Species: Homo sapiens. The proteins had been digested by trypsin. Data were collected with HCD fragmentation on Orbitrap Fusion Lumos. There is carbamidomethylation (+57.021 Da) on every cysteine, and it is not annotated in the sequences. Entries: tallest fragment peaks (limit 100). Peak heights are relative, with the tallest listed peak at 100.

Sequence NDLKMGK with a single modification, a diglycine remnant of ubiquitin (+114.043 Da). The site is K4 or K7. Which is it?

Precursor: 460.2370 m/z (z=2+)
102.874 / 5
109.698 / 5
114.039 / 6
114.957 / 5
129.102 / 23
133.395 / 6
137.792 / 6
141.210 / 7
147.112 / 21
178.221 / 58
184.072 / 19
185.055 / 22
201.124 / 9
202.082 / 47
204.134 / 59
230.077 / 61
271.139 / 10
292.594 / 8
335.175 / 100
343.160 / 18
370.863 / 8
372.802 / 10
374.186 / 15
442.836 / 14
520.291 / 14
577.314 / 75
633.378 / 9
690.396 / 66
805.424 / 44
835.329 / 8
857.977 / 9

The site is K4: NDLK[GG]MGK. ion(s): y1 at 147.112, y2 at 204.134 and y3 at 335.175 | fits: K4 | does not fit: K7.

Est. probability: 99%
Fragment ions: y3 = 335.18, y4 = 577.31, y5 = 690.40, b2 = 230.08, y2 = 204.13, a2 = 202.08, y6 = 805.42, y1-H2O = 129.10, y1 = 147.11, b3 = 343.16, internal K[GG]M = 374.19